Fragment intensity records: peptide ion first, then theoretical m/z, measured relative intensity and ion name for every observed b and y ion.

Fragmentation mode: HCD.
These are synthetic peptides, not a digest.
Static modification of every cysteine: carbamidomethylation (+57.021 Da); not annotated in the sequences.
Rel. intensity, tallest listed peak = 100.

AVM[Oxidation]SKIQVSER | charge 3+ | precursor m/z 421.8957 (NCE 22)
m_z=171.113 i=12 id=b2, m_z=318.148 i=2 id=b3,
m_z=391.194 i=3 id=y3, m_z=430.253 i=2 id=y7^2,
m_z=473.769 i=13 id=y8^2, m_z=490.262 i=4 id=y4,
m_z=547.287 i=100 id=y9^2, m_z=596.821 i=3 id=y10^2,
m_z=618.321 i=3 id=y5, m_z=731.405 i=3 id=y6

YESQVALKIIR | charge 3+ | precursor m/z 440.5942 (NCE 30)
m_z=175.119 i=22 id=y1, m_z=265.195 i=3 id=y4^2,
m_z=288.203 i=10 id=y2, m_z=293.113 i=24 id=b2,
m_z=321.737 i=5 id=y5^2, m_z=357.255 i=38 id=y6^2,
m_z=401.287 i=31 id=y3, m_z=406.789 i=22 id=y7^2,
m_z=470.819 i=8 id=y8^2, m_z=508.204 i=2 id=b4,
m_z=514.335 i=100 id=y9^2, m_z=529.382 i=47 id=y4,
m_z=578.856 i=46 id=y10^2, m_z=642.466 i=50 id=y5,
m_z=713.503 i=95 id=y6, m_z=812.572 i=56 id=y7,
m_z=940.630 i=3 id=y8

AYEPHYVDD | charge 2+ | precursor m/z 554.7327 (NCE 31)
m_z=134.045 i=32 id=y1, m_z=235.108 i=82 id=b2,
m_z=249.072 i=50 id=y2, m_z=364.150 i=20 id=b3,
m_z=511.203 i=9 id=y4, m_z=598.262 i=5 id=b5,
m_z=648.262 i=62 id=y5, m_z=745.315 i=100 id=y6,
m_z=761.325 i=14 id=b6, m_z=860.394 i=13 id=b7,
m_z=874.358 i=32 id=y7, m_z=975.421 i=6 id=b8

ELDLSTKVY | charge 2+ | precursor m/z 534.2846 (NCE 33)
m_z=182.081 i=100 id=y1, m_z=243.134 i=19 id=b2,
m_z=281.150 i=19 id=y2, m_z=355.708 i=3 id=y6^2,
m_z=358.161 i=25 id=b3, m_z=409.245 i=34 id=y3,
m_z=471.245 i=4 id=b4, m_z=510.292 i=29 id=y4,
m_z=597.324 i=82 id=y5, m_z=710.408 i=24 id=y6,
m_z=825.435 i=50 id=y7, m_z=886.488 i=13 id=b8

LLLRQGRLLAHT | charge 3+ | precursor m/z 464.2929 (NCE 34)
m_z=120.066 i=13 id=y1, m_z=227.175 i=5 id=b2,
m_z=257.124 i=5 id=y2, m_z=419.275 i=10 id=b7^2,
m_z=475.817 i=5 id=b8^2, m_z=496.361 i=1 id=b4,
m_z=532.359 i=22 id=b9^2, m_z=567.877 i=100 id=b10^2,
m_z=582.852 i=2 id=y10^2, m_z=636.407 i=17 id=b11^2,
m_z=639.394 i=4 id=y11^2, m_z=1134.747 i=1 id=b10

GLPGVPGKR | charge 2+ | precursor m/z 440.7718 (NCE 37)
m_z=171.113 i=4 id=b2, m_z=175.119 i=20 id=y1,
m_z=229.148 i=7 id=y4^2, m_z=278.682 i=2 id=y5^2,
m_z=355.719 i=14 id=y7^2, m_z=360.235 i=3 id=y3,
m_z=457.288 i=100 id=y4, m_z=556.357 i=7 id=y5,
m_z=613.378 i=34 id=y6, m_z=710.431 i=25 id=y7

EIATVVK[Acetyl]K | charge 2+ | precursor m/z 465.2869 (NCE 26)
m_z=147.113 i=7 id=y1, m_z=243.134 i=10 id=b2,
m_z=308.705 i=5 id=y5^2, m_z=314.171 i=2 id=b3,
m_z=317.218 i=25 id=y2, m_z=344.224 i=3 id=y6^2,
m_z=416.287 i=30 id=y3, m_z=515.355 i=25 id=y4,
m_z=616.403 i=23 id=y5, m_z=687.440 i=100 id=y6

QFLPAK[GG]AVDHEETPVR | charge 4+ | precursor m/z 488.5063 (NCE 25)
m_z=175.119 i=3 id=y1, m_z=186.124 i=5 id=y3^2,
m_z=276.134 i=7 id=b2, m_z=371.240 i=8 id=y3,
m_z=389.218 i=12 id=b3, m_z=400.227 i=3 id=b6^2,
m_z=434.220 i=11 id=y7^2, m_z=465.572 i=23 id=y11^3,
m_z=472.288 i=6 id=y4, m_z=486.271 i=2 id=b4,
m_z=491.733 i=18 id=y8^2, m_z=521.602 i=98 id=y13^3,
m_z=541.267 i=32 id=y9^2, m_z=557.308 i=8 id=b5,
m_z=559.297 i=14 id=y14^3, m_z=576.786 i=100 id=y10^2,
m_z=601.330 i=9 id=y5, m_z=608.320 i=3 id=y15^3,
m_z=697.855 i=10 id=y11^2, m_z=730.373 i=5 id=y6,
m_z=733.373 i=6 id=y12^2, m_z=740.365 i=1 id=b12^2,
m_z=781.900 i=12 id=y13^2